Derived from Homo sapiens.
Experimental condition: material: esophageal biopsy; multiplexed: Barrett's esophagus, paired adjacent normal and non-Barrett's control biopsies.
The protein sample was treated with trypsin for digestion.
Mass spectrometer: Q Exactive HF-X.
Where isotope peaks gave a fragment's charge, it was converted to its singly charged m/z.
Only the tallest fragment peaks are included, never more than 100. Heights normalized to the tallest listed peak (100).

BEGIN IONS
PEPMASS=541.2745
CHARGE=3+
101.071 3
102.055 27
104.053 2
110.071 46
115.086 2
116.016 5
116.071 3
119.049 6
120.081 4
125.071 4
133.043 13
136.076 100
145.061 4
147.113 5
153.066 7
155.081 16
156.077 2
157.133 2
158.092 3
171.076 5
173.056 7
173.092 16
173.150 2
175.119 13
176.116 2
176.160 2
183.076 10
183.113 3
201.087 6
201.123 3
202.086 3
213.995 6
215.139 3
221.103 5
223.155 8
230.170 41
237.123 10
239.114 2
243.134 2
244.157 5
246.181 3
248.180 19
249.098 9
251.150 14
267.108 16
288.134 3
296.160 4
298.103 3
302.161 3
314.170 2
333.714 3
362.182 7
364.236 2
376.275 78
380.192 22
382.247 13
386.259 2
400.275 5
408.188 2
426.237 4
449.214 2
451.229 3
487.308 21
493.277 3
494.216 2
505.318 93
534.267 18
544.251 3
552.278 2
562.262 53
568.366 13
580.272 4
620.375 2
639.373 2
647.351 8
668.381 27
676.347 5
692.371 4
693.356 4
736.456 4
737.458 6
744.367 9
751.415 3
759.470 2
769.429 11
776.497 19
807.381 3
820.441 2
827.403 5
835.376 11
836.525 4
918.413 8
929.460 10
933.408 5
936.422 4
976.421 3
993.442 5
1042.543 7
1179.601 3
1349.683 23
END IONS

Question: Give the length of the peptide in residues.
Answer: Its length is 11 residues.

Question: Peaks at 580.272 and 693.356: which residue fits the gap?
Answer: The gap comes to 113.084. The residue that fits is leucine or isoleucine (L/I), residue mass 113.084.

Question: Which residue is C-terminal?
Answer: That is lysine (K).

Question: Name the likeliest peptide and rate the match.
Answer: EALEHLC[Carbamidomethyl]TYEK[TMT6plex] (99%)

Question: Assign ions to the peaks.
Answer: {"376.28": "y1", "505.32": "y2", "668.38": "y3", "769.43": "y4", "929.46": "y5", "1042.54": "y6", "1179.60": "y7", "201.09": "b2", "314.17": "b3", "580.27": "b5", "693.36": "b6", "487.31": "y2-H2O", "244.16": "y2-H2O 2+", "751.42": "y4-H2O", "183.08": "b2-H2O", "296.16": "b3-H2O", "562.26": "b5-H2O", "835.38": "b7-H2O", "936.42": "b8-H2O", "102.06": "a1", "173.09": "a2", "552.28": "a5", "215.14": "int(LE-CO)", "223.16": "int(HL-CO)", "239.11": "int(EH-CO)", "243.13": "int(LE)", "249.10": "int(EH-H2O)", "251.15": "int(HL)", "267.11": "int(EH)", "362.18": "int(LEH-H2O)", "380.19": "int(LEH)", "451.23": "int(ALEH)", "493.28": "int(LEHL)", "110.07": "immonium H", "133.04": "immonium C(cam)", "136.08": "immonium Y", "230.17": "tag ion"}

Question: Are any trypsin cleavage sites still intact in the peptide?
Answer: No, none.

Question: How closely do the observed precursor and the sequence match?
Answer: The m/z calculates to 541.2746, so the error is -0.2 ppm.

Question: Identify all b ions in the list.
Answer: b2, b3, b5 and b6.

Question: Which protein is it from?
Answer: N-alpha-acetyltransferase 15, NatA auxiliary subunit (NAA15, Q9BXJ9), residues 208 to 218.